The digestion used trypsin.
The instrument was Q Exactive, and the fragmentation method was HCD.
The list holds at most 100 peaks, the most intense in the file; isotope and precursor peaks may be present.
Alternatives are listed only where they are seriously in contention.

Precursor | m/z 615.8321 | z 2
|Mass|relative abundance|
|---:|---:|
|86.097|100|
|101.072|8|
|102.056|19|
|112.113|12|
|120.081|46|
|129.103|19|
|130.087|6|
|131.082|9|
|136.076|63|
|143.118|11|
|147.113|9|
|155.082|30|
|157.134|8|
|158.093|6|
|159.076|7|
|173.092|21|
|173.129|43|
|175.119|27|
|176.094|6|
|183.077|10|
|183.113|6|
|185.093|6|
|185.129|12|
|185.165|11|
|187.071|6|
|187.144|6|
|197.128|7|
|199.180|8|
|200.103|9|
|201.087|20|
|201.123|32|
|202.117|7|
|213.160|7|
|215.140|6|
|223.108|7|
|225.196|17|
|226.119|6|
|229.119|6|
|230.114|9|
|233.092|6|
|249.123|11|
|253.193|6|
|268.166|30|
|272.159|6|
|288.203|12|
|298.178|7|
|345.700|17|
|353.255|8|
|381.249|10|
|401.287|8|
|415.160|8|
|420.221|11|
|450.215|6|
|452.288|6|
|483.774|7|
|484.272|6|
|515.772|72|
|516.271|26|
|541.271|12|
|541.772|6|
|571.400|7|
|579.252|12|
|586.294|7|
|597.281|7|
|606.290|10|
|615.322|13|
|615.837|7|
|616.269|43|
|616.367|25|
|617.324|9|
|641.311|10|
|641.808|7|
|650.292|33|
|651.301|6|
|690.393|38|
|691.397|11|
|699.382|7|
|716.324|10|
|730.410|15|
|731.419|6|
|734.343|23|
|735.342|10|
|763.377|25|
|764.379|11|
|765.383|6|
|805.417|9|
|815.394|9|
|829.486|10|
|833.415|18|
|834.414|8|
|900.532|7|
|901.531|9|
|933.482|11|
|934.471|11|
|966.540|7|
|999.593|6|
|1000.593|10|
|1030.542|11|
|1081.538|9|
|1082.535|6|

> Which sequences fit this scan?
SLPGLLAEAM(ox)GR (confidence 0.99)

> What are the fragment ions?
imm L/I (86.10) | y10 2+ (515.77) | a2 (173.13) | y6 (650.29) | b2 (201.12) | internal-LPG (268.17) | y1 (175.12) | y10 2+ M+1 (516.27) | y7 (763.38) | imm E (102.06) | y5 (579.25) | y7 M+1 (764.38) | y9 (933.48) | y10 (1030.54) | internal-LPGL (381.25) | y6-CH4SO (586.29) | y7-CH4SO (699.38) | y10-CH4SO 2+ (483.77) | y10-CH4SO (966.54) | b3 (298.18) | y7 M+2 (765.38) | y4 (450.22) | internal-PGLLA (452.29) | b2-H2O (183.11) | y6 M+1 (651.30) | y1-NH3 (158.09) | y10-CH4SO 2+ M+1 (484.27)

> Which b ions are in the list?
b2 and b3.

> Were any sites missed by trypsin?
Missed sites: 0.